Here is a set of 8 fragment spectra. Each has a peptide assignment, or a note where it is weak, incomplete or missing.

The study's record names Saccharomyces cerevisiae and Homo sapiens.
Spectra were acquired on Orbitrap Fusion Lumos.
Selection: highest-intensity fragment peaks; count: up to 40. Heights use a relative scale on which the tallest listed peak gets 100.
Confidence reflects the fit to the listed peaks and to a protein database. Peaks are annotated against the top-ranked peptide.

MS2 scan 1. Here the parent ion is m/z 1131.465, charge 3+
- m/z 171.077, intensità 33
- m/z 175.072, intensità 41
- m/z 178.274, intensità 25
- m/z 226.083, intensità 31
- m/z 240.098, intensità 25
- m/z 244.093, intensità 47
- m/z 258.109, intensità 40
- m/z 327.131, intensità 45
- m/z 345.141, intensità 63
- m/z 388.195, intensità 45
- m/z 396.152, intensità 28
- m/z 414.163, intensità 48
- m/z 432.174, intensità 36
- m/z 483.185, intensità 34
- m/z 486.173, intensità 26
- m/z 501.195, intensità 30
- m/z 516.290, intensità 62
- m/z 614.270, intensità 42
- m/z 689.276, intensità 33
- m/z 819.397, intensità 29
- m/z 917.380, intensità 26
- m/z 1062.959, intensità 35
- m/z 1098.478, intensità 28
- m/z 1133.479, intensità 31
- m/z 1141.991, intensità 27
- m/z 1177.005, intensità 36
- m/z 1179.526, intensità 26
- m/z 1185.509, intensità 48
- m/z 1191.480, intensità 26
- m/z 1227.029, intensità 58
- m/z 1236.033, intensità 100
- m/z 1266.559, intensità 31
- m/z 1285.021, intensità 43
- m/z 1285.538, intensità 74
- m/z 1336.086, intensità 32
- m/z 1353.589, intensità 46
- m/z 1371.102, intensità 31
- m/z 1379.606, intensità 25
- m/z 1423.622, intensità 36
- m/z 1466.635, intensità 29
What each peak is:
| m/z | ion |
|---|---|
| 486.173 | y4+ |
| 614.270 | y5+ |
| 917.380 | y8+ |
| 1285.021 | y25++ |
| 175.072 | b2+ |
| 388.195 | y4-H3PO4+ |
| 516.290 | y5-H3PO4+ |
| 819.397 | y8-H3PO4+ |
| 1179.526 | y12-H3PO4+ |
| 1266.559 | y13-H3PO4+ |
| 1353.589 | y14-H3PO4+ |
| 1062.959 | y21-H3PO4++ |
| 1098.478 | y22-H3PO4++ |
| 1141.991 | y23-H3PO4++ |
| 1185.509 | y24-H3PO4++ |
| 1236.033 | y25-H3PO4++ |
| 1336.086 | y27-H3PO4++ |
| 1379.606 | y28-H3PO4++ |
| 1466.635 | y30-H3PO4++ |
| 244.093 | b3-H2O+ |
| 345.141 | b4-H2O+ |
| 432.174 | b5-H2O+ |
| 240.098 | internal-EQ-H2O |
| 258.109 | internal-EQ |
| 1285.538 | y25++ isotope |
What it could be:
* SSSTSSSTVTSSAGSEQQNQSSSGSESTDKGSS(+79.97)R	0.55
* SSSTSSSTVTSSAGSEQQNQSSSGSESTDKGS(+79.97)SR	0.40
Same sequence; the site is what is uncertain.

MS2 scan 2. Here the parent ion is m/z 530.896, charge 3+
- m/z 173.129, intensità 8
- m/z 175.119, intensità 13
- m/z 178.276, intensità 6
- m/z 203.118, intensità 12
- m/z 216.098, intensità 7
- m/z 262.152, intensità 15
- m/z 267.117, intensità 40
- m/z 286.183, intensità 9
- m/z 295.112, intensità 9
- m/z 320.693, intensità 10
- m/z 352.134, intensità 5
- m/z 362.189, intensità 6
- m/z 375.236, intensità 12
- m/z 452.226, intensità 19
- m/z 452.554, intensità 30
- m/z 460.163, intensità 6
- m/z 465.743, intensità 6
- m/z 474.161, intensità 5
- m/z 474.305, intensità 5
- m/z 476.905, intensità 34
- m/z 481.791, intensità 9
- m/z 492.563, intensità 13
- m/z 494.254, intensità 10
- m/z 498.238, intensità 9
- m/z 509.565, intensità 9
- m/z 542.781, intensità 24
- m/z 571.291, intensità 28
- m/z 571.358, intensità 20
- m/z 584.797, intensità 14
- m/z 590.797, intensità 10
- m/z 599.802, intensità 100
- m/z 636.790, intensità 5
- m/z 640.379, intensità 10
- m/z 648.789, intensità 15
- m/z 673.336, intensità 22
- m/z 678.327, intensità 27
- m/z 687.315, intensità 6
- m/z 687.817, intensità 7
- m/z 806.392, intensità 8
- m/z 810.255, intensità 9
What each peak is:
| m/z | ion |
|---|---|
| 175.119 | y1+ |
| 262.152 | y2+ |
| 648.789 | y13++ |
| 295.112 | b2+ |
| 352.134 | b3+ |
| 465.743 | y9-H3PO4++ |
| 494.254 | y10-H3PO4++ |
| 542.781 | y11-H3PO4++ |
| 571.291 | y12-H3PO4++ |
| 599.802 | y13-H3PO4++ |
| 673.336 | y14-H3PO4++ |
| 267.117 | a2+ |
| 498.238 | precursor-H3PO4+++ |
| 509.565 | precursor-CH4SO+++ |
What it could be:
* M(+15.99)FGGPGTASRPSS(+79.97)SR	0.30
* M(+15.99)FGGPGTASRPS(+79.97)SSR	0.30
* M(+15.99)FGGPGTAS(+79.97)RPSSSR	0.20
* M(+15.99)FGGPGT(+79.97)ASRPSSSR	0.10
Same sequence; the site is what is uncertain.

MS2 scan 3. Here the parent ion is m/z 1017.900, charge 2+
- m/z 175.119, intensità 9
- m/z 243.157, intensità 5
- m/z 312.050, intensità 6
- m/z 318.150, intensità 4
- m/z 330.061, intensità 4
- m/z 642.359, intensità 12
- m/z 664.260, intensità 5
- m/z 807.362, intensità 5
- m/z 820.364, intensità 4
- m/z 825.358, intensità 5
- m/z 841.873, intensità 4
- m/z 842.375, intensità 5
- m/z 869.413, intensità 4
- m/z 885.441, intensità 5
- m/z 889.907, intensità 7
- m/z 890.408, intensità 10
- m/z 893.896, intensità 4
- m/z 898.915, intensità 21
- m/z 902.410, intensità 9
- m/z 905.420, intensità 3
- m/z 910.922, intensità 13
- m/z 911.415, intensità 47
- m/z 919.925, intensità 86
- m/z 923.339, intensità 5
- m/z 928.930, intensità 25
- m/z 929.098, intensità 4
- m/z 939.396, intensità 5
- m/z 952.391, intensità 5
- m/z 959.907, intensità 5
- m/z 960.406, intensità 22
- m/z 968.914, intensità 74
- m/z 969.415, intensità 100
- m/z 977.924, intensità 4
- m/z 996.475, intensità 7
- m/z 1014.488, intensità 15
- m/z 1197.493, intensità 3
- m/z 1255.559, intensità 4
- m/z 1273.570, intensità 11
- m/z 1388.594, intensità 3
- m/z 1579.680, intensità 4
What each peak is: none made
What it could be: no peptide assigned

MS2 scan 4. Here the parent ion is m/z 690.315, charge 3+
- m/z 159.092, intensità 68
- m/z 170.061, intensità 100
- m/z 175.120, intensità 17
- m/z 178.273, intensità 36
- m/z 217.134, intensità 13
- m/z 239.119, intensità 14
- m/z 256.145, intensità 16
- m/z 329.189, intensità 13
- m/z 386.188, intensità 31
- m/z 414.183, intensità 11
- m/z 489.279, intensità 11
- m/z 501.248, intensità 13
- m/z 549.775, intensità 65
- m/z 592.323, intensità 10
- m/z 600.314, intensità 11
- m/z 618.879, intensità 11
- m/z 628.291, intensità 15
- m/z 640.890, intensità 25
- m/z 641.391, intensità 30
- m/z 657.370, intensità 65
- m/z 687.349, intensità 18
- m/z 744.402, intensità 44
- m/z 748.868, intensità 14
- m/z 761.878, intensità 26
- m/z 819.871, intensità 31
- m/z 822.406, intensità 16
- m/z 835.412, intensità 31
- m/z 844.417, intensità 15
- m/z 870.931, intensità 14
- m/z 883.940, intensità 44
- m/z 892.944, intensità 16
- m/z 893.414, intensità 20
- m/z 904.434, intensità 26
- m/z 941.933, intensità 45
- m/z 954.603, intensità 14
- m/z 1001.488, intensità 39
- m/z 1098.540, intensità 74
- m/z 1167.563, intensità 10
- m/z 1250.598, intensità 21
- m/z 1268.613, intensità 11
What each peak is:
| m/z | ion |
|---|---|
| 175.120 | y1+ |
| 489.279 | y4+ |
| 657.370 | y6+ |
| 329.189 | y6++ |
| 744.402 | y7+ |
| 904.434 | y8+ |
| 1001.488 | y9+ |
| 501.248 | y9++ |
| 1098.540 | y10+ |
| 549.775 | y10++ |
| 819.871 | y15++ |
| 893.414 | y16++ |
| 941.933 | y17++ |
| 628.291 | y17+++ |
| 1167.563 | y11-H3PO4+ |
| 1268.613 | y12-H3PO4+ |
| 844.417 | y16-H3PO4++ |
| 892.944 | y17-H3PO4++ |
| 256.145 | a2+ |
| 159.092 | imm(W) |
What it could be:
* WPFSGKTS(+79.97)PPC(+57.02)SPANLSR	0.95
Chemical formula: C88H134N25O29PS | Monoisotopic mass: 2067.9238 Da | Explained intensity: 56%

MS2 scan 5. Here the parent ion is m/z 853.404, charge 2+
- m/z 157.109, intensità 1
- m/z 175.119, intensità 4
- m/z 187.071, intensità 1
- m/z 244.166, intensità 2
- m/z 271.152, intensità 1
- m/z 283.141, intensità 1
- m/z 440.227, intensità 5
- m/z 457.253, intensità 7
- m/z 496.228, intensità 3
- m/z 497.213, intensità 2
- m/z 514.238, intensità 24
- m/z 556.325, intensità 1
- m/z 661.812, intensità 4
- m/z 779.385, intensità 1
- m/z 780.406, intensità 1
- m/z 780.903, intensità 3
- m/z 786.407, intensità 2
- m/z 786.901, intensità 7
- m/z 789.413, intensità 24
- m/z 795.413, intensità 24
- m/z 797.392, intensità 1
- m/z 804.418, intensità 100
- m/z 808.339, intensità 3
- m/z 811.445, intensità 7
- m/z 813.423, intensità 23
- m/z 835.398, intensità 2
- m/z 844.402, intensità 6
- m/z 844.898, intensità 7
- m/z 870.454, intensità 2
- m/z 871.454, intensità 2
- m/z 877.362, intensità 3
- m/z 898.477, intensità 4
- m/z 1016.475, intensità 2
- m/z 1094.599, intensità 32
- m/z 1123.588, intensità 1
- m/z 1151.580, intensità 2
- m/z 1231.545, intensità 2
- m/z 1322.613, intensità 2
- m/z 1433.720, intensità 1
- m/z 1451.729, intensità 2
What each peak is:
| m/z | ion |
|---|---|
| 175.119 | y1+ |
| 457.253 | y4+ |
| 556.325 | y5+ |
| 811.445 | y8+ |
| 898.477 | y9+ |
| 1094.599 | y11+ |
| 271.152 | b2+ |
| 808.339 | b7+ |
| 157.109 | y1-H2O+ |
| 440.227 | y4-NH3+ |
| 1451.729 | y15-H3PO4+ |
| 514.238 | b5-H3PO4+ |
| 797.392 | b8-H3PO4+ |
| 877.362 | b8-H2O+ |
| 1151.580 | b12-H3PO4+ |
| 1231.545 | b12-H2O+ |
| 1433.720 | b15-H3PO4+ |
| 804.418 | precursor-H3PO4++ |
| 844.402 | precursor-H2O++ |
| 844.898 | precursor-NH3++ |
| 283.141 | internal-PGQ |
What it could be:
* RNSSS(+79.97)PVSPASVPGQR	0.85
* RNS(+79.97)SSPVSPASVPGQR	0.05
* RNSS(+79.97)SPVSPASVPGQR	0.05
Same sequence; the site is what is uncertain.
Chemical formula: C66H113N24O27P | Monoisotopic mass: 1704.7945 Da | Explained intensity: 67%

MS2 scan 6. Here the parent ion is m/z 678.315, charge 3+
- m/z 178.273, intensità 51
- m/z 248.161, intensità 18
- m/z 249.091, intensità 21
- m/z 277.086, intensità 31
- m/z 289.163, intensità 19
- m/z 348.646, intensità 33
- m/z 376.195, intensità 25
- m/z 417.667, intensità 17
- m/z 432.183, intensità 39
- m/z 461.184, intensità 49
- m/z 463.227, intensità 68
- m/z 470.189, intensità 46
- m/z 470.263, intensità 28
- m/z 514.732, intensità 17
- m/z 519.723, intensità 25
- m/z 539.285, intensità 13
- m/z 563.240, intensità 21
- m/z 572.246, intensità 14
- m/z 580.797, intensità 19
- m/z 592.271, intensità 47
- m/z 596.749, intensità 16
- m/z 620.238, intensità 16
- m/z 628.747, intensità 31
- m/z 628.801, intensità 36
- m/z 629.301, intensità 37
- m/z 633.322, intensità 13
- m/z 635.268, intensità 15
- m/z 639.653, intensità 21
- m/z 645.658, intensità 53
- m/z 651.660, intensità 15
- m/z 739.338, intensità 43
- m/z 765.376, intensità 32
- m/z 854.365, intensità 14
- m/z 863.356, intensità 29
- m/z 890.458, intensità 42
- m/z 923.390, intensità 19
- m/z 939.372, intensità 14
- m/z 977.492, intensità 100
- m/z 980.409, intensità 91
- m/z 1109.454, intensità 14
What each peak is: none made
What it could be: no peptide assigned

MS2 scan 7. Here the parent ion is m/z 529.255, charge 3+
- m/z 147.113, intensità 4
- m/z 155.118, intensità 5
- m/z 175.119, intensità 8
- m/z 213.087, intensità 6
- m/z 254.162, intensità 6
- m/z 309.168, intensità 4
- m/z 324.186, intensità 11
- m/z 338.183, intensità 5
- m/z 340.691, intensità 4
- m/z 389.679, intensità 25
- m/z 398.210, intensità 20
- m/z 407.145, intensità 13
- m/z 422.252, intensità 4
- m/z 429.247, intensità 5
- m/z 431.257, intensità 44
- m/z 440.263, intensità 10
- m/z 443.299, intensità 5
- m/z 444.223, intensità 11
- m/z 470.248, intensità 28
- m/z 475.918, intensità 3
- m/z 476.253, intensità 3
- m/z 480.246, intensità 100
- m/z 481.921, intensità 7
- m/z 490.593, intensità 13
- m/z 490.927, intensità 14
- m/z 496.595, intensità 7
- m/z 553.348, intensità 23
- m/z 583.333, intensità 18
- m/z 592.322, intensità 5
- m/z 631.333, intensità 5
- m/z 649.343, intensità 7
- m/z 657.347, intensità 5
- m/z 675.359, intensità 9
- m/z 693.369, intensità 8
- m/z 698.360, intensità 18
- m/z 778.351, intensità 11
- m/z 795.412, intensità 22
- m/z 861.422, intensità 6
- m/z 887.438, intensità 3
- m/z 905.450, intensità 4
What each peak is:
| m/z | ion |
|---|---|
| 175.119 | y1+ |
| 470.248 | y4+ |
| 583.333 | y5+ |
| 698.360 | y6+ |
| 795.412 | y7+ |
| 398.210 | y7++ |
| 254.162 | b2+ |
| 422.252 | b4+ |
| 592.322 | b6-H2O+ |
| 693.369 | b7-H3PO4+ |
| 905.450 | b9-H3PO4+ |
| 496.595 | precursor-H3PO4+++ |
What it could be:
* PRPATST(+79.97)PDLASHR	0.35
* PRPATS(+79.97)TPDLASHR	0.35
* PRPAT(+79.97)STPDLASHR	0.25
Same sequence; the site is what is uncertain.

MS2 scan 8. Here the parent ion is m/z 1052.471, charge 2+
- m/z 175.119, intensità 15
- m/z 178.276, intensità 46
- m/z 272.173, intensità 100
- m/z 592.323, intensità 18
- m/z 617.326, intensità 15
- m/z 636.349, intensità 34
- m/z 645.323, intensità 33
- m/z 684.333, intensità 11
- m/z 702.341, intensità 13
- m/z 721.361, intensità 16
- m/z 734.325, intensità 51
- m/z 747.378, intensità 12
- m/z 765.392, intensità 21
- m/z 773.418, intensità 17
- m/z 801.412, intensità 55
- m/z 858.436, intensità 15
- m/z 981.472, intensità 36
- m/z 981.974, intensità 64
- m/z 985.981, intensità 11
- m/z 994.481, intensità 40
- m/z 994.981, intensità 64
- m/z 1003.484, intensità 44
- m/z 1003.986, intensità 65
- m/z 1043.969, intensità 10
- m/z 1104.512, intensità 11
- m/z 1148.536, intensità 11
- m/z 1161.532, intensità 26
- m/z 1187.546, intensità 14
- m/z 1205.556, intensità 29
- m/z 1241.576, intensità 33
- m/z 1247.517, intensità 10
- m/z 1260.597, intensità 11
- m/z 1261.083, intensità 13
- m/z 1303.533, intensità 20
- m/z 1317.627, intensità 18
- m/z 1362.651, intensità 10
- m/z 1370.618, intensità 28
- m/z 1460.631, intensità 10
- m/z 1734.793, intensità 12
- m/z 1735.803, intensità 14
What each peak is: none made
What it could be: unidentified